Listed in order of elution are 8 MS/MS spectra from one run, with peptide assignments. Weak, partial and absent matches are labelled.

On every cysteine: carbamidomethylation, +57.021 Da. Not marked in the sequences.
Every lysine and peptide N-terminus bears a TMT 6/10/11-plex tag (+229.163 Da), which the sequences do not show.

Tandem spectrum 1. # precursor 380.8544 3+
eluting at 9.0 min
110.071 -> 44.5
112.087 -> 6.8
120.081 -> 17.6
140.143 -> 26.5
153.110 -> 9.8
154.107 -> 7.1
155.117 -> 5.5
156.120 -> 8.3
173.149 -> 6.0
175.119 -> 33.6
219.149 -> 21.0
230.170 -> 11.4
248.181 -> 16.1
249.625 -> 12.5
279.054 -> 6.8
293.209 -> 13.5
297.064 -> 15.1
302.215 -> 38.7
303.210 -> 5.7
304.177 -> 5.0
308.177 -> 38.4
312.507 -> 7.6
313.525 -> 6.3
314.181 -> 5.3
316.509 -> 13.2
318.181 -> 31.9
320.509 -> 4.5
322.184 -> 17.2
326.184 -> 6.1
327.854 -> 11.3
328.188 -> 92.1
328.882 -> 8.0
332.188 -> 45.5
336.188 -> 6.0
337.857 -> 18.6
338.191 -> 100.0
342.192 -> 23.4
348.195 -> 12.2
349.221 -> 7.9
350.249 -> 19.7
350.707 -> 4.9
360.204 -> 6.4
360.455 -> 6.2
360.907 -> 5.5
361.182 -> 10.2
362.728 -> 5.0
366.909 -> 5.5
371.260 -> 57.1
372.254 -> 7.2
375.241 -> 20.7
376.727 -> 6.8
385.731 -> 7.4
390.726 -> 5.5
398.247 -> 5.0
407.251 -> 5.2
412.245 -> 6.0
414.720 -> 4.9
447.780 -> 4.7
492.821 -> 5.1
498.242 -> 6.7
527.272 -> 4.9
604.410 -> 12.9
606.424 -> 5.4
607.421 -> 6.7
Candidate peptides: no reliable match
Measured neutral mass: 1139.541 Da

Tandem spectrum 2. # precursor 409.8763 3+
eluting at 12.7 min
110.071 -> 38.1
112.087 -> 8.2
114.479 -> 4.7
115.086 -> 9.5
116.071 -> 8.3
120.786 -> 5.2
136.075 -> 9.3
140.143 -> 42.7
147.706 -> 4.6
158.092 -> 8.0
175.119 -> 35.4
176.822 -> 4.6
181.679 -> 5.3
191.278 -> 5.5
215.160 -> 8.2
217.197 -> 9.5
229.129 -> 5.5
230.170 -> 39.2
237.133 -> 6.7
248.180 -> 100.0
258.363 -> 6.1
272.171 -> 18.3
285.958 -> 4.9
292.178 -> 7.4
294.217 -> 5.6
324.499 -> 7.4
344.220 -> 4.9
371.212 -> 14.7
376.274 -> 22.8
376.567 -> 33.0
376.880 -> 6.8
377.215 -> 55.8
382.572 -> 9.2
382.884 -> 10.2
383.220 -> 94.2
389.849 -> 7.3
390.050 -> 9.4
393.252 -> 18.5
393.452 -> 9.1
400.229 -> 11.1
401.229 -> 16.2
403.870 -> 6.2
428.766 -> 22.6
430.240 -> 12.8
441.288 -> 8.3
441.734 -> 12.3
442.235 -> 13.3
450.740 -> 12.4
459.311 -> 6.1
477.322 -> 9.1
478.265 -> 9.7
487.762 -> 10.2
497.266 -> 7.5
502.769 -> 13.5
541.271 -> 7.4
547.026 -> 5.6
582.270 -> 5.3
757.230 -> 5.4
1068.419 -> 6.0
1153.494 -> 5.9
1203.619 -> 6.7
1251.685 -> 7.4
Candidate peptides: no confident match
Measured neutral mass: 1226.607 Da

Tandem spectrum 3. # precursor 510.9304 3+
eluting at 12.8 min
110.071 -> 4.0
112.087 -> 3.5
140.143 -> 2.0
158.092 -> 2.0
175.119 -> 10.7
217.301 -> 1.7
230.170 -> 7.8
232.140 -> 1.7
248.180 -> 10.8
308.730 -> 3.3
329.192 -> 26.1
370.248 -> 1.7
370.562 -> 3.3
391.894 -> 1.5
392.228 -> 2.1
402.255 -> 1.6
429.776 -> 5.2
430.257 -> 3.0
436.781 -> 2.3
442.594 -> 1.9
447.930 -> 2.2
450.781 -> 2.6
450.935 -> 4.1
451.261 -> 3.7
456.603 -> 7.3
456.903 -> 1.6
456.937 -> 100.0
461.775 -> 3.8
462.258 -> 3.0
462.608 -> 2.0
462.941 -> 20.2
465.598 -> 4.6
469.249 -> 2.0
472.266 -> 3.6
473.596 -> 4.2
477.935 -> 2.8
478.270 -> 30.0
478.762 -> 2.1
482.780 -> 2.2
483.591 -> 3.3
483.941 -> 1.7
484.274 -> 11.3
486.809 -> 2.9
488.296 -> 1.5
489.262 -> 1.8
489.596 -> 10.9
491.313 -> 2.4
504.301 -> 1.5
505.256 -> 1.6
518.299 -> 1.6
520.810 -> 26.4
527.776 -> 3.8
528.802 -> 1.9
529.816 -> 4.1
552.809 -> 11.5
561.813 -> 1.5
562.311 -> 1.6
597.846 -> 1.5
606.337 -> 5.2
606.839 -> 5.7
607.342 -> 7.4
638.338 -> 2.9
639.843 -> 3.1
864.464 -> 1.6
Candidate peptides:
1) M[+15.9949]KTEAS[+79.9663]PGR - 90%
Intensity explained: 27%
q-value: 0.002
From protein: Arginine/serine-rich protein 1 (rsrp1, Q1ECZ9)
Location: 1-9
Organism: Danio rerio
Measured neutral mass: 1529.769 Da
Assigned peaks: 175.119 y1, 232.140 y2, 329.192 y3, 482.780 b4^2+, 518.299 b5^2+, 158.092 y1-NH3, 469.249 y5-H3PO4, 528.802 y8-H3PO4^2+, 552.809 b6-H3PO4^2+, 478.270 precursor-H3PO4^3+, 489.596 precursor-CH4SO^3+, 505.256 precursor-NH3^3+, 112.087 imm(R-NH3), 230.170 tag ion

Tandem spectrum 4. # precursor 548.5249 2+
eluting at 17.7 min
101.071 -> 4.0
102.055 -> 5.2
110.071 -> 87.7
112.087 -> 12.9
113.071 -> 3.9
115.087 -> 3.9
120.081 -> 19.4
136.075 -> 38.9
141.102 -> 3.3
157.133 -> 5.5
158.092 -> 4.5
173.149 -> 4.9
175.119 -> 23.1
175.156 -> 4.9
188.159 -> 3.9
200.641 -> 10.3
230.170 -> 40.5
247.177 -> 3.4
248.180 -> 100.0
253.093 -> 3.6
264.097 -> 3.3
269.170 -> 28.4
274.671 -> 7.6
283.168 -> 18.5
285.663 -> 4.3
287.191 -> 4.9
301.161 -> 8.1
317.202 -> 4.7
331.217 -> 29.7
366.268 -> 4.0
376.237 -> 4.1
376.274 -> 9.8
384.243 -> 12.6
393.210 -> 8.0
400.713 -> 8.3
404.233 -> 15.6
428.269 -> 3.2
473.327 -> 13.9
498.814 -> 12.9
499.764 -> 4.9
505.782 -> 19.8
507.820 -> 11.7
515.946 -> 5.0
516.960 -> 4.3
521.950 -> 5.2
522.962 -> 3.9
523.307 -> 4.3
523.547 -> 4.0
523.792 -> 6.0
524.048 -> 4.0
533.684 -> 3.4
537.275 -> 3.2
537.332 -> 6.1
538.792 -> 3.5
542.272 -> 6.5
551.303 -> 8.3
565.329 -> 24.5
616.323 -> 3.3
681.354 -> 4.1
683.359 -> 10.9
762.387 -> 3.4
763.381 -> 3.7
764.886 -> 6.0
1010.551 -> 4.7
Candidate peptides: no confident match
Measured neutral mass: 1095.035 Da

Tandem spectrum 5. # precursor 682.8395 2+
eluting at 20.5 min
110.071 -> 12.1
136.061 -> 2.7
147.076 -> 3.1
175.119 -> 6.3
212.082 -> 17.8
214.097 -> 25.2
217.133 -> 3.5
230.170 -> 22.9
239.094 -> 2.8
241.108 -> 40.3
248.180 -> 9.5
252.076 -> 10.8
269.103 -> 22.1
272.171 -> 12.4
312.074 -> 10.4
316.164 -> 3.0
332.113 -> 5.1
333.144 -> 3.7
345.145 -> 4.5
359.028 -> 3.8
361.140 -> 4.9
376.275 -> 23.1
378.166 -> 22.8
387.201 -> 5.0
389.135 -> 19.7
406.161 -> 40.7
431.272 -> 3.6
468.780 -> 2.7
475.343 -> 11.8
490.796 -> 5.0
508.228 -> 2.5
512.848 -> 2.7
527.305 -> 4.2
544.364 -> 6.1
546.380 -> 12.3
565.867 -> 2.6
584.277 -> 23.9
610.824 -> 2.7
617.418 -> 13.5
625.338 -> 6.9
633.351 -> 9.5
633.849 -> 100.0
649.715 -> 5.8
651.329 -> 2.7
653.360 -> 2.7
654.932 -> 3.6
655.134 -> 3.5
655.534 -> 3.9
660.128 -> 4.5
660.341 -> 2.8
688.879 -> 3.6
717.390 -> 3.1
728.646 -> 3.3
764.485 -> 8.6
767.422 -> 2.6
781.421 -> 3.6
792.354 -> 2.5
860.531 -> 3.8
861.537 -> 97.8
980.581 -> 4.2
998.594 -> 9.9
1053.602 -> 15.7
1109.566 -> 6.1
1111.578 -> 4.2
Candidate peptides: unknown
Measured neutral mass: 1363.664 Da

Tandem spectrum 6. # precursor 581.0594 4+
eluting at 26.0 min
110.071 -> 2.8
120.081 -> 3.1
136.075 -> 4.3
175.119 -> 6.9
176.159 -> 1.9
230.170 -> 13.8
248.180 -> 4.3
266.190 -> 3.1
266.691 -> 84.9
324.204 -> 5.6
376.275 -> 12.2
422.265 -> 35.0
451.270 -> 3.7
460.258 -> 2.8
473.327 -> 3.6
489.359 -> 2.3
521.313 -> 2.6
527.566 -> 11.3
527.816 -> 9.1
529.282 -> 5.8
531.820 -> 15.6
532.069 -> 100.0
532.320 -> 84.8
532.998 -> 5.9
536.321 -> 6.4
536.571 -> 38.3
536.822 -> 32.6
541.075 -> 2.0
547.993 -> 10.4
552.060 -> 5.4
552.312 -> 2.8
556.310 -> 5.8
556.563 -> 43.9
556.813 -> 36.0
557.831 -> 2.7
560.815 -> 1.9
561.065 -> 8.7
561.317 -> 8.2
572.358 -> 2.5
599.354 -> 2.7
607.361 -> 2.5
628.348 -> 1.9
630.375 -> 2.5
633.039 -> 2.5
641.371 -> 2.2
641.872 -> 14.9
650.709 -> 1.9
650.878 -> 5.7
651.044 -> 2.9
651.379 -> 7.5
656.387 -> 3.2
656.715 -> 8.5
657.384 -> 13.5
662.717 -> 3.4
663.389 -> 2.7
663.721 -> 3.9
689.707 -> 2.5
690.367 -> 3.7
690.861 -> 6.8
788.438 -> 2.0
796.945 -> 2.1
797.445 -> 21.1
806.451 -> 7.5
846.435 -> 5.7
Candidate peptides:
1) TES[+79.9663]VEKVS[+79.9663]PVDKR - 90%
2) T[+79.9663]ESVEKVS[+79.9663]PVDKR - 5%
Intensity explained: 34%
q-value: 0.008
From protein: Tight junction protein 1 isoform X1 (tjp1b, A0AC58IYV1)
Location: 1528-1540
Organism: Danio rerio
Measured neutral mass: 2320.208 Da
Assigned peaks under the best match: 175.119 y1, 266.691 y2^2+, 324.204 y3^2+, 422.265 y5^2+, 460.258 b2, 630.375 y3-NH3, 529.282 b3-H3PO4, 628.348 b4-H3PO4, 557.831 b6-H3PO4^2+, 607.361 b7-H3PO4^2+, 690.861 b8-H3PO4^2+, 846.435 b11-H3PO4^2+, 556.563 precursor-H3PO4^4+, 572.358 VDK internal, 230.170 tag ion, 556.813 precursor-H3PO4^4+ isotope

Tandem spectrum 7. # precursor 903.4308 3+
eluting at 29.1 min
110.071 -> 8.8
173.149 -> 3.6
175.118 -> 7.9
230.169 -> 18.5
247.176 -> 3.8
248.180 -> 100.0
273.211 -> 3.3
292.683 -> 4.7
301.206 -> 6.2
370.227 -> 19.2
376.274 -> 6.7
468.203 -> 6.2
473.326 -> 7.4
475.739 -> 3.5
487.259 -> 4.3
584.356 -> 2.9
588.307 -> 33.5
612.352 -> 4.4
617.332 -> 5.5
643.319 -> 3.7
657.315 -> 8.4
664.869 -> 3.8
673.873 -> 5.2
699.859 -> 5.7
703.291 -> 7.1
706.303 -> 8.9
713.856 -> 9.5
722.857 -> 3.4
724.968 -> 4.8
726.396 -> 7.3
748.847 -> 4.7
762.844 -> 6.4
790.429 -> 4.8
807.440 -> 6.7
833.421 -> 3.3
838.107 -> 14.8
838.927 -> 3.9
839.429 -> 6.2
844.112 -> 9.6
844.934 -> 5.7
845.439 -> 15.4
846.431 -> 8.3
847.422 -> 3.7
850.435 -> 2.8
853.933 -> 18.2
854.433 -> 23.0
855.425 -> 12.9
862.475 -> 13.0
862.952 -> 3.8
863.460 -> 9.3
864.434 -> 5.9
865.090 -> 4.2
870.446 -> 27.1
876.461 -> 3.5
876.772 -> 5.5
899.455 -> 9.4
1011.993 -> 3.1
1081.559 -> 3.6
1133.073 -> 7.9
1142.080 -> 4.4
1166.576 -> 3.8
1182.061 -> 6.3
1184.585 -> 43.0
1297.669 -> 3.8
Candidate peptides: no confident match
Measured neutral mass: 2707.271 Da

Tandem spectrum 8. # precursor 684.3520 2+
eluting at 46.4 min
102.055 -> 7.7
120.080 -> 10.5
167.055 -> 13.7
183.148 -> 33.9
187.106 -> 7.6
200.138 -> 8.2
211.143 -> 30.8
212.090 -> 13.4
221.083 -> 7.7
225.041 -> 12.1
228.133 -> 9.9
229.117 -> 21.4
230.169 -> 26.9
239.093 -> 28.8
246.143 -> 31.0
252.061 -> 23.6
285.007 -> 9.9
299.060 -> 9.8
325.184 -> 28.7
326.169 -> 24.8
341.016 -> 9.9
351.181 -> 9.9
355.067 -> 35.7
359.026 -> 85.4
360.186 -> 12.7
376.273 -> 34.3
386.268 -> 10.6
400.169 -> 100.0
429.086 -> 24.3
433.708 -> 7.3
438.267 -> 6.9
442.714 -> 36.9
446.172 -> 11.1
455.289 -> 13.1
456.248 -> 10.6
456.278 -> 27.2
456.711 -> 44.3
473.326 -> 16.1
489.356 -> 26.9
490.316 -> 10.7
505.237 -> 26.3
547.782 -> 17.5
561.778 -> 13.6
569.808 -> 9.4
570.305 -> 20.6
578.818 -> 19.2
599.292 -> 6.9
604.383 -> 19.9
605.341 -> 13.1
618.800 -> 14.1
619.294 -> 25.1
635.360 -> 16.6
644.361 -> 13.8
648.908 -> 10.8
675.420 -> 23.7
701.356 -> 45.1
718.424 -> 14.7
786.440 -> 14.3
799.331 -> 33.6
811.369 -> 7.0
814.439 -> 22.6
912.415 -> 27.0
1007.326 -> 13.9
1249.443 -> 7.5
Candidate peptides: no reliable match
Measured neutral mass: 1366.689 Da

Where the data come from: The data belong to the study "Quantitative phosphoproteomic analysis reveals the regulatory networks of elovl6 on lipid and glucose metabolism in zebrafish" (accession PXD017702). Source species: Danio rerio. The sample: material: liver; extract: IMAC phosphopeptide enrichment; tmt mix: wild type and elovl6 knockout livers. The proteins were cleaved with trypsin. Acquired on Q Exactive Plus with HCD.